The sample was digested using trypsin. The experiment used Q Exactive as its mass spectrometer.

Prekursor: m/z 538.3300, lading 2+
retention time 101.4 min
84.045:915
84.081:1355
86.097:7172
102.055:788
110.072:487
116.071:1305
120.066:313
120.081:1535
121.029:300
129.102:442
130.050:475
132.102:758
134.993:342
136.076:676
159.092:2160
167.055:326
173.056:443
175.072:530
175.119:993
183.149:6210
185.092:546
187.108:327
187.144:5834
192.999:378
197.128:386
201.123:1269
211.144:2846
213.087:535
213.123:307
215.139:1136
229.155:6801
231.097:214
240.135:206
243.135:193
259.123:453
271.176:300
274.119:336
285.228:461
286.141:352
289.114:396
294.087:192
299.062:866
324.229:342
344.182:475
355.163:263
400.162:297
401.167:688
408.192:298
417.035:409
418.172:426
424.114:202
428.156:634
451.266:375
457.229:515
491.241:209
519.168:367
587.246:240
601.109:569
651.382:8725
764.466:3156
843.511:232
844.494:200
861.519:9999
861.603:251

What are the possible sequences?
- TLPILSYLR, 99%

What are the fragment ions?
- 86.097: imm. L/I
- 136.076: imm. Y
- 175.119: y1+
- 183.149: internal-LP-CO
- 187.144: a2+
- 197.128: b2-H2O+
- 201.123: internal-LS
- 211.144: internal-LP
- 215.139: b2+
- 271.176: y2-NH3+
- 324.229: internal-LPI
- 451.266: y3+
- 651.382: y5+
- 764.466: y6+
- 843.511: y7-H2O+
- 844.494: y7-NH3+
- 861.519: y7+

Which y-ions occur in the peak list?
y1, y3, y5, y6 and y7.